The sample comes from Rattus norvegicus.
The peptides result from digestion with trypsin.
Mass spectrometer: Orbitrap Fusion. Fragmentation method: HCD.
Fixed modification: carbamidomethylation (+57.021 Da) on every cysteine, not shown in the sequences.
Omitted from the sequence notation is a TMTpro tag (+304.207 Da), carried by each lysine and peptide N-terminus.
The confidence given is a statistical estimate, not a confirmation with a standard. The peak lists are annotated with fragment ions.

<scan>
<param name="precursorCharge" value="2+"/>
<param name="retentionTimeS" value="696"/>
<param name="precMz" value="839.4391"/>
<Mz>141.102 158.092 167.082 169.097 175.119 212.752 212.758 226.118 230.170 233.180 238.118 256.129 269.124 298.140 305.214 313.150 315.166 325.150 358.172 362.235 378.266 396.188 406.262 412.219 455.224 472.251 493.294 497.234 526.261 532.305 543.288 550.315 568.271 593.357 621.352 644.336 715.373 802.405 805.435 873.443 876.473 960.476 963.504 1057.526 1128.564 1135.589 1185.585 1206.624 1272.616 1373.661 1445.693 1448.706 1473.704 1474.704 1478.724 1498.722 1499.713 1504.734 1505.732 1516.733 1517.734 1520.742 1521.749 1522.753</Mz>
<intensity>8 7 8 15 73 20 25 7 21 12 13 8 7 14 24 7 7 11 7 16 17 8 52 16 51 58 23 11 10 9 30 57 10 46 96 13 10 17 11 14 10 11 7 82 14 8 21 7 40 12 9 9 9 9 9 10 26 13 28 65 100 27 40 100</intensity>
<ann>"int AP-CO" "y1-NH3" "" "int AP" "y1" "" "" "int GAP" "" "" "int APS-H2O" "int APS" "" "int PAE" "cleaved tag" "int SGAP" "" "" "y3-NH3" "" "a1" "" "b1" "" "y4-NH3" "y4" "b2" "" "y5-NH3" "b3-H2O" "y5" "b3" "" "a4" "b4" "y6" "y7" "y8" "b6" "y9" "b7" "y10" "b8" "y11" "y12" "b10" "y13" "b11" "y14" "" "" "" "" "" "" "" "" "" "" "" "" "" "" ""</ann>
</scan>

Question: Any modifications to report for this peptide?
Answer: No modification to report.

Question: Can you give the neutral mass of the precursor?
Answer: The m/z less the proton mass (1.00728), all multiplied by 2, is 1676.864 Da.

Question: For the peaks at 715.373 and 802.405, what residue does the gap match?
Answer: Gap of 87.032 observed, consistent with residue mass 87.032 for serine (S).

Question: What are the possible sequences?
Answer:
1. TSGAPSASATAPAER 0.99

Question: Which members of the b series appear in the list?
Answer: b1, b2, b3, b4, b6, b7, b8, b10 and b11.

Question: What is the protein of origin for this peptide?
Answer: Negative elongation factor complex member B (Nelfb, D4ACV0), residues 22 to 36.

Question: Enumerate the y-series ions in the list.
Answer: y1, y4, y5, y6, y7, y8, y9, y10, y11, y12, y13 and y14.